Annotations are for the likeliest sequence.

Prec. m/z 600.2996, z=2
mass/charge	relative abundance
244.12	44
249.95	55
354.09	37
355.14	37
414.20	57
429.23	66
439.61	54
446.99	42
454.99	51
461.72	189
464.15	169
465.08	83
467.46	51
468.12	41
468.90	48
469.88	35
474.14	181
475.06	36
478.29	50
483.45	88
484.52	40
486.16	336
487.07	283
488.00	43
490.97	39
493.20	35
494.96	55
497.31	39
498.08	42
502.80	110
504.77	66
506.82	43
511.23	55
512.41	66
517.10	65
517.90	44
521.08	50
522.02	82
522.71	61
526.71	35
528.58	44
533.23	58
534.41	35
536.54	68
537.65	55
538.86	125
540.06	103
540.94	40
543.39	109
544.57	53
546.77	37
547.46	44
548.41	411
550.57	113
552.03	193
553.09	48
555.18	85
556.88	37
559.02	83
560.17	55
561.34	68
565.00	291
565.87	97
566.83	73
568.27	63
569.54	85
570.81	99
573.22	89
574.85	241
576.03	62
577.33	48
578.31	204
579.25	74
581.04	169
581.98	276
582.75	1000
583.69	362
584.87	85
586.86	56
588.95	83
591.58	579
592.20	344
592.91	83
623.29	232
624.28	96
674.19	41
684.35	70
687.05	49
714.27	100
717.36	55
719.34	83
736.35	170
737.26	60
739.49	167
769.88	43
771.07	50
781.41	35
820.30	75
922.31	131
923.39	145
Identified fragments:
mz,ion
429.23,y4
486.16,y5 +G
623.29,y6 +H
736.35,y7 +I
922.31,y8 +W
461.72,y8²⁺
543.39,y9²⁺ +Y
464.15,b3 +NYW
714.27,b5 +IH
719.34,y7-NH3
591.58,prec-H2O²⁺
592.20,prec-NH3²⁺
624.28,y6 M+1
737.26,y7 M+1
Possible peptides:
1) NYWIHGPQGK, probability 0.99
Modifications: none
Monoisotopic mass: 1198.5883 Da
Precursor mass error: -3.1 ppm
Order not shown by the fragments: P7-K10

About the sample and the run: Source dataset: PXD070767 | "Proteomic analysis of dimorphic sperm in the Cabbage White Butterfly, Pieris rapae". Origin (species): Pieris rapae rapae. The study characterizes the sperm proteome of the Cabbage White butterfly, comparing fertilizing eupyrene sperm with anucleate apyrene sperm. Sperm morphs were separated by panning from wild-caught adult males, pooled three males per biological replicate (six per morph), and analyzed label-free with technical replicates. Conditions of this sample: health: wild-caught adult male. Digest: trypsin. Instrument: Orbitrap Fusion Lumos (fragmentation by CID). The fragment scans are low resolution (about ±0.5 m/z).